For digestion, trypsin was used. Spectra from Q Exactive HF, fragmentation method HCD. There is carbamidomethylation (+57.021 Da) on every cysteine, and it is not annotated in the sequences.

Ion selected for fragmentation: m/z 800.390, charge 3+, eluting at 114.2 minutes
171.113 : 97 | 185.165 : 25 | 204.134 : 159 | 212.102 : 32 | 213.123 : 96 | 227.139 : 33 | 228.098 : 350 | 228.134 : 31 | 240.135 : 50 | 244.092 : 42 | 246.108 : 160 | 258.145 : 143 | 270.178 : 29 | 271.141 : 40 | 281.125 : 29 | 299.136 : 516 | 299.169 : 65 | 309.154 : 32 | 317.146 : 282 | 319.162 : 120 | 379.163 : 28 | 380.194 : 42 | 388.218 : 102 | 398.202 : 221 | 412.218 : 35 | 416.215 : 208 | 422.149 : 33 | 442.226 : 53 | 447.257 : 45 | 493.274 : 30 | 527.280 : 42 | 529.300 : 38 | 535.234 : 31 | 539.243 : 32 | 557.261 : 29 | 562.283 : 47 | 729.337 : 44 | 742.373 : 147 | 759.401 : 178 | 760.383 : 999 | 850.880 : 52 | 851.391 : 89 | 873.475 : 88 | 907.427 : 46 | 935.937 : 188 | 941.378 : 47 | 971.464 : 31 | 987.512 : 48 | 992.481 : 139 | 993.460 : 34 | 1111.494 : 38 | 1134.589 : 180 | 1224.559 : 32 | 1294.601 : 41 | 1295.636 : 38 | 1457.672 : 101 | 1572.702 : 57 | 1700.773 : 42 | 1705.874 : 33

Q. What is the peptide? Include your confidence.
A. SASAVLGIGADYCFNIPTDKN(deam)GK, high

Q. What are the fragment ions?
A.
204.13	y2
319.16	y3
447.26	y4
562.28	y5
760.38	y7
873.48	y8
987.51	y9
1134.59	y10
1294.60	y11
1457.67	y12
729.34	y12++
1572.70	y13
1700.77	y15
850.88	y15++
907.43	y16++
935.94	y17++
992.48	y18++
246.11	b3
317.15	b4
416.22	b5
529.30	b6
742.37	y7-H2O
228.10	b3-H2O
299.14	b4-H2O
398.20	b5-H2O
388.22	a5
171.11	int(AV)
228.13	int(NI)
240.14	int(SAV-H2O)
244.09	int(GAD)
258.15	int(SAV)
422.15	int(CFN)
535.23	int(CFNI)
557.26	int(PTDKN(deam))

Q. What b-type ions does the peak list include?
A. b3, b4, b5 and b6.

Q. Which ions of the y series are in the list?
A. y2, y3, y4, y5, y7, y8, y9, y10, y11, y12, y13, y15, y16, y17 and y18.

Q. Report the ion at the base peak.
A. That's y7 at m/z 760.383, in other words the last 7 residues (PTDKNGK), charge 1+.